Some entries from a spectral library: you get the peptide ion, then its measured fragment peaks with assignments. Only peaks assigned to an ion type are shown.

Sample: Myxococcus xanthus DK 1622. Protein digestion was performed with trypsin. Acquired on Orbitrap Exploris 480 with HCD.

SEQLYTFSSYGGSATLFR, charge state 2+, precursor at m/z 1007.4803
    [322.19, 13] y2
    [327.13, 7] b3-H2O
    [345.14, 81] b3
    [435.27, 8] y3
    [440.21, 9] b4-H2O
    [458.22, 47] b4
    [593.29, 8] a5
    [603.28, 8] b5-H2O
    [607.36, 9] y5
    [621.28, 15] b5
    [688.33, 7] y13-H2O++
    [704.33, 8] b6-H2O
    [722.34, 12] b6
    [751.41, 12] y7
    [808.43, 52] y8
    [851.40, 13] b7-H2O
    [971.49, 37] y9
    [1058.52, 46] y10
    [1145.56, 94] y11
    [1292.63, 58] y12
    [1393.68, 100] y13
    [1538.74, 8] y14-H2O
    [1556.74, 63] y14
Chance of being right: 0.99

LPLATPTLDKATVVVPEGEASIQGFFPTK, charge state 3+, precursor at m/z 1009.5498
    [282.18, 8] PLA internal
    [324.23, 5] b3
    [345.21, 13] y3
    [383.23, 5] PLAT internal
    [395.26, 7] b4
    [413.16, 3] PEGE internal
    [478.30, 5] b5-H2O
    [484.20, 3] PEGEA internal
    [492.28, 7] y4
    [496.31, 17] b5
    [602.85, 3] b12-H2O++
    [611.85, 4] b12++
    [652.39, 11] b13-H2O++
    [661.39, 10] b13++
    [696.38, 6] y6
    [701.92, 16] b14-H2O++
    [710.92, 13] b14++
    [751.46, 6] b15-H2O++
    [754.37, 38] y14++
    [760.47, 11] b15++
    [803.91, 5] y15++
    [804.41, 7] y15++ isotope
    [807.49, 5] b8
    [824.43, 8] y7
    [922.52, 6] b9
    [937.51, 4] y8
    [1050.60, 4] b10
    [1095.59, 7] y10
    [1121.65, 5] b11
    [1224.64, 3] y11
    [1266.18, 5] y24++
    [1266.68, 8] y24++ isotope
    [1281.64, 10] y12
    [1316.69, 3] y25++
    [1410.69, 6] y13
    [1420.85, 9] b14
    [1490.74, 3] y14-NH3
    [1507.74, 100] y14
    [1519.92, 19] b15
    [1606.81, 11] y15
    [1705.87, 5] y16
Chance of being right: 0.99